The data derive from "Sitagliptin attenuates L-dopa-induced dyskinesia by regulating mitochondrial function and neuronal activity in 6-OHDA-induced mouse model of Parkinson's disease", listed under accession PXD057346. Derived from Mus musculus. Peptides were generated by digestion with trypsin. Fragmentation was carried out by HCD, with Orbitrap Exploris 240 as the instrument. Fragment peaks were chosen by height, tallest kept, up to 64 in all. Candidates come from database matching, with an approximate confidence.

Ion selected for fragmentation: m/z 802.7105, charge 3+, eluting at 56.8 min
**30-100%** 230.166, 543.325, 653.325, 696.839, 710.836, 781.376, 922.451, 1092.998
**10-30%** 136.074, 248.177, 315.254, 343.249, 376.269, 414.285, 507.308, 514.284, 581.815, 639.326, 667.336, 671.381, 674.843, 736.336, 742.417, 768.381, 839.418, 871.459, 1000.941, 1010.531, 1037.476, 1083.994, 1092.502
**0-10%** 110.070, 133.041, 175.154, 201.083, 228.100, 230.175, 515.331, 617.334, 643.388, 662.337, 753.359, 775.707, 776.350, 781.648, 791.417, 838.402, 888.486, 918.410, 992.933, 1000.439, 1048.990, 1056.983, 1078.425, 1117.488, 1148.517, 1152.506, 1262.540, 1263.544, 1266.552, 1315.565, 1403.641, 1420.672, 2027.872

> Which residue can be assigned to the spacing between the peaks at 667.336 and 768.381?
The interval measures 101.045 and matches threonine (T), residue mass 101.048.

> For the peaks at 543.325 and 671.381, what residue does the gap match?
The gap equals 128.056 and corresponds to glutamine (Q), which has a residue mass of 128.059.

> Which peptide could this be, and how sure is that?
(+229.16)-LAEQAERYDDM(+15.99)ATC(+57.02)MK(+229.16) (confidence 99%)

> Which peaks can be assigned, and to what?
[(133.041, "imm(C(cam))"), (136.074, "imm(Y)"), (201.083, "int AE"), (230.166, "cleaved tag"), (315.254, "a1"), (343.249, "b1"), (376.269, "y1"), (414.285, "b2"), (507.308, "y2"), (514.284, "b7++"), (515.331, "a3"), (543.325, "b3"), (643.388, "a4"), (653.325, "b9++"), (667.336, "y3"), (671.381, "b4"), (710.836, "b10++"), (742.417, "b5"), (768.381, "y4"), (781.376, "prec-CH4SO+++"), (839.418, "y5"), (871.459, "b6"), (922.451, "y6-CH4SO"), (1010.531, "b7-NH3"), (1037.476, "y7-CH4SO"), (1152.506, "y8-CH4SO"), (1315.565, "y9-CH4SO"), (1403.641, "b10-NH3"), (1420.672, "b10")]

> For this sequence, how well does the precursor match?
The m/z calculates to 802.7216, so the error is -13.9 ppm.

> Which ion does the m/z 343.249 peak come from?
The signal at m/z 343.249 corresponds to b1, namely the first residue (L), charge 1+.

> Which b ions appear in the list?
b1, b2, b3, b4, b5, b6, b7, b9 and b10.

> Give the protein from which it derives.
14-3-3 protein theta (Ywhaq, P68254), residues 12 to 27.